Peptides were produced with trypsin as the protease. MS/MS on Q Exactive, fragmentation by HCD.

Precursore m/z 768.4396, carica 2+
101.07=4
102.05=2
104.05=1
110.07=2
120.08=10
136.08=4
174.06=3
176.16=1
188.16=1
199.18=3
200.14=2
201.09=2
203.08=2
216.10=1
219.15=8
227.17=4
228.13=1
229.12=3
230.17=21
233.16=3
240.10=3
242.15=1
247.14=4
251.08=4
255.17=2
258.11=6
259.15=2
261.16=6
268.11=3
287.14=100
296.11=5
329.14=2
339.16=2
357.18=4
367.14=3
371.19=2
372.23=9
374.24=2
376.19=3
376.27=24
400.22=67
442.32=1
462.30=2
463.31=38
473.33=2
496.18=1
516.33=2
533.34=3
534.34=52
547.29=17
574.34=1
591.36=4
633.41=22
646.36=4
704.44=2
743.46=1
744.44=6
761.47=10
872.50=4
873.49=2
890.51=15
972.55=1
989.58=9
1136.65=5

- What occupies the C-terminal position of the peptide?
  K, lysine.

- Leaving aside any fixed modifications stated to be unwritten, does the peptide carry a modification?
  Yes - acetylation on the N-terminus and a TMT 6/10/11-plex tag on K11.

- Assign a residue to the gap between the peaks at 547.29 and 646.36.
  With a residue mass of 99.07, valine (V) matches the gap of 99.07.

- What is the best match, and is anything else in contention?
  (ac)-MLLFVEQVASK(tmt), high, 99%

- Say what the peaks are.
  {"376.27": "y1+", "463.31": "y2+", "534.34": "y3+", "633.41": "y4+", "761.47": "y5+", "890.51": "y6+", "989.58": "y7+", "1136.65": "y8+", "174.06": "b1+", "287.14": "b2+", "400.22": "b3+", "547.29": "b4+", "646.36": "b5+", "516.33": "y3-H2O+", "743.46": "y5-H2O+", "744.44": "y5-NH3+", "872.50": "y6-H2O+", "873.49": "y6-NH3+", "972.55": "y7-NH3+", "259.15": "a2+", "372.23": "a3+", "199.18": "int LL-CO", "200.14": "int QV-CO", "219.15": "int FV-CO", "227.17": "int LL", "228.13": "int QV", "229.12": "int VE", "233.16": "int LF-CO", "240.10": "int EQ-H2O", "247.14": "int FV", "258.11": "int EQ", "261.16": "int LF", "339.16": "int VEQ-H2O", "357.18": "int VEQ", "374.24": "int LLF", "376.19": "int FVE", "101.07": "imm. Q", "102.05": "imm. E", "104.05": "imm. M", "120.08": "imm. F", "230.17": "cleaved tag"}

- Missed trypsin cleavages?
  None.

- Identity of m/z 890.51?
  Ion: y6+. m/z: 890.51. Corresponds to the last 6 residues (EQVASK), charge 1+.

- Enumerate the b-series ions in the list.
  b1, b2, b3, b4 and b5.